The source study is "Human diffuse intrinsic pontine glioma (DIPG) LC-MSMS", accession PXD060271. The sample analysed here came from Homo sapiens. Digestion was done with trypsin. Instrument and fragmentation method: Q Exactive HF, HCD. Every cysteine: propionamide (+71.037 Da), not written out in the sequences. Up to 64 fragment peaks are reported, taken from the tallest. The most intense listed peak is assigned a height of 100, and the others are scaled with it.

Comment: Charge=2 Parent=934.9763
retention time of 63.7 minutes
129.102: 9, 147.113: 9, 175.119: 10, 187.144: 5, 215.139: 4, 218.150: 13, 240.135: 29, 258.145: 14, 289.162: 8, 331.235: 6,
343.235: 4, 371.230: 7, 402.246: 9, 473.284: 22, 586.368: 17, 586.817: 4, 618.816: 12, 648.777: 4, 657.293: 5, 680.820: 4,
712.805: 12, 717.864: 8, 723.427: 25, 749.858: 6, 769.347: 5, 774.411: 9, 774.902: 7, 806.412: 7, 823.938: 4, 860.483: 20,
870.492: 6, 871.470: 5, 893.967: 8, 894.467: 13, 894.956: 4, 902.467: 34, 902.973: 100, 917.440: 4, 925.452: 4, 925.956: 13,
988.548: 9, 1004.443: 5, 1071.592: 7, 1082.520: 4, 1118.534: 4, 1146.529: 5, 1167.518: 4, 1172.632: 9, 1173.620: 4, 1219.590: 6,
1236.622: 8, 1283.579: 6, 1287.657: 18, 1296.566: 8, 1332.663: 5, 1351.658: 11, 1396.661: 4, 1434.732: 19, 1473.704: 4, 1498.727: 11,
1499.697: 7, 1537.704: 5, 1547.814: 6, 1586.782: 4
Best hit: ASVLFDTM(+15.99)QHHLALNR
Assignment confidence: high, 99%
Modified residues: oxidation on M8
Chemical formula: C81H129N25O24S
Calculated mass: 1867.9363 Da
Backbone bonds with an ion: 12 of 15
Protein match: Microtubule-associated protein 1B (MAP1B, P46821)
Protein positions: 1834-1849
Annotated peaks: {"175.119": "y1", "289.162": "y2", "402.246": "y3", "473.284": "y4", "586.368": "y5", "723.427": "y6", "860.483": "y7", "988.548": "y8", "1236.622": "y10", "618.816": "y10^2", "1351.658": "y11", "1498.727": "y12", "749.858": "y12^2", "806.412": "y13^2", "258.145": "b3", "371.230": "b4", "1146.529": "b10", "1283.579": "b11", "1396.661": "b12", "1172.632": "y10-64", "1219.590": "y10-17", "586.817": "y10-64^2", "1287.657": "y11-64", "1434.732": "y12-64", "717.864": "y12-64^2", "1547.814": "y13-64", "774.411": "y13-64^2", "240.135": "b3-18", "1332.663": "b12-64", "343.235": "a4", "1118.534": "a10", "902.973": "precursor-64^2"}